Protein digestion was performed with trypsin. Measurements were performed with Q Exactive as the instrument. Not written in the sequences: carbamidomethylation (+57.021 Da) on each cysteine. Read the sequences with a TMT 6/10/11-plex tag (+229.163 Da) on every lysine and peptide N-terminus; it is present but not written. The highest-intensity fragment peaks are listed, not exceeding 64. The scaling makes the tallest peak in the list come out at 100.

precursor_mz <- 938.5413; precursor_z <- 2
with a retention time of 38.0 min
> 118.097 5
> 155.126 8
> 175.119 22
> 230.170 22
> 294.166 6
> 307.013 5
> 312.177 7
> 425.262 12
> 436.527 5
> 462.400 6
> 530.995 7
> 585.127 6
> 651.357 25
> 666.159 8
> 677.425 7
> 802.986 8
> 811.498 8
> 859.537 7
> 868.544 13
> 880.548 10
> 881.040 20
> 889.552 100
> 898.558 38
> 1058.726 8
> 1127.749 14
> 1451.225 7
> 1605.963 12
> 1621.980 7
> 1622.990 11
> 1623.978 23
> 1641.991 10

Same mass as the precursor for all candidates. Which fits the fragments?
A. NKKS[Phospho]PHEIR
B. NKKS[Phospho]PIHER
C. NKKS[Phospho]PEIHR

Candidate C. b and y ions that find a matching peak: 3 for A, 3 for B and 5 for C.

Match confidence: 0.99
Interpreted peaks:
- 175.119: y1
- 230.170: cleaved tag
- 294.166: y2-H2O
- 312.177: y2
- 425.262: y3
- 651.357: y5
- 677.425: b6-H3PO4 2+
- 889.552: precursor-H3PO4 2+
- 1058.726: b3
- 1127.749: b4-H3PO4